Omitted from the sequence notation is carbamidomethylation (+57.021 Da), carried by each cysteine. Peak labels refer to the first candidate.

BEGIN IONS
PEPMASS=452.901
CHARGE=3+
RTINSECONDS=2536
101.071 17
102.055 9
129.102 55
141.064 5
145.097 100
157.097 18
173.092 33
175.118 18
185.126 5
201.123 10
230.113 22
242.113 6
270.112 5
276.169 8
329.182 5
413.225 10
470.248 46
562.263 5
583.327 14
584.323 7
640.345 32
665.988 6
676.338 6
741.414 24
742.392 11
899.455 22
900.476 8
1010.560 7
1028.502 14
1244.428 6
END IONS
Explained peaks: 175.12 y1 +R; 276.17 y2 +T; 413.23 y3 +H; 470.25 y4 +G; 583.33 y5 +I; 640.35 y6 +G; 741.41 y7 +T; 899.46 y9 +GT; 1028.50 y10 +E; 173.09 b2 +TA; 230.11 b3 +G; 329.18 b4 +V; 145.10 a2; 129.10 int(GV-CO); 157.10 int(GV); 102.06 imm. E
Proposed peptides: {"TAGVEGTTGIGHTR": "almost certain"}
Modifications: none; Formula: C55H93N19O21; Monoisotopic mass: 1355.6793 Da; Intensity explained: 81%; Protein's organism: Streptococcus pneumoniae; Observed mass: 1355.681 Da; Residues the ladder does not order: T1-A2, G6-T7

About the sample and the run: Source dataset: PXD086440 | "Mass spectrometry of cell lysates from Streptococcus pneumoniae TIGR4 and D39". The study covers Streptococcus pneumoniae TIGR4 and Streptococcus pneumoniae D39. Digestion was done with trypsin. The peptides were measured on Q Exactive HF.